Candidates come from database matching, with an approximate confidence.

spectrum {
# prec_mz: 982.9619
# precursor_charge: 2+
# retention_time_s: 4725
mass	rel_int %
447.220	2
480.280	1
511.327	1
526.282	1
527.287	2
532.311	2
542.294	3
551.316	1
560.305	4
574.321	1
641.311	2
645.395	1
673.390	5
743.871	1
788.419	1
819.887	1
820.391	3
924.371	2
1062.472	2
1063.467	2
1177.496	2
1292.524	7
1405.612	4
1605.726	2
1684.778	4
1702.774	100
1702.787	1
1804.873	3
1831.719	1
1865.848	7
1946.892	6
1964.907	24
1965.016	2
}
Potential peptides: {"VYPSLLDDGM(ox)FC(cam)AGYLK": "high"}
PTMs: oxidation on M10 and carbamidomethylation on C12
Calculated monoisotopic mass: 1963.9060 Da
Precursor mass error: +1.7 ppm
Matched intensity: 39%
Residues the ladder does not order: G9-C12, G14-K17
Labelled peaks:
480.280,y(4)
551.316,y(5)
1062.472,y(9)
1177.496,y(10)
1292.524,y(11)
1405.612,y(12)
1605.726,y(14)
1702.787,y(15)
1865.848,y(16)
447.220,b(4)
560.305,b(5)
673.390,b(6)
788.419,b(7)
1684.778,y(15)-18
542.294,b(5)-18
532.311,a(5)
645.395,a(6)
1964.907,parent
526.282,int(PSLLD)
641.311,int(PSLLDD)
1063.467,y(9) isotope

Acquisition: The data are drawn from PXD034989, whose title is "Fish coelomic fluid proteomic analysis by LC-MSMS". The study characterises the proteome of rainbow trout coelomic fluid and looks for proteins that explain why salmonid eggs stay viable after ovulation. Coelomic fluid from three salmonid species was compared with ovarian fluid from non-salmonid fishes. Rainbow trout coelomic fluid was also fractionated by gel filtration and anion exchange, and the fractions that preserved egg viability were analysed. Cleaved with trypsin. MS used: timsTOF Pro.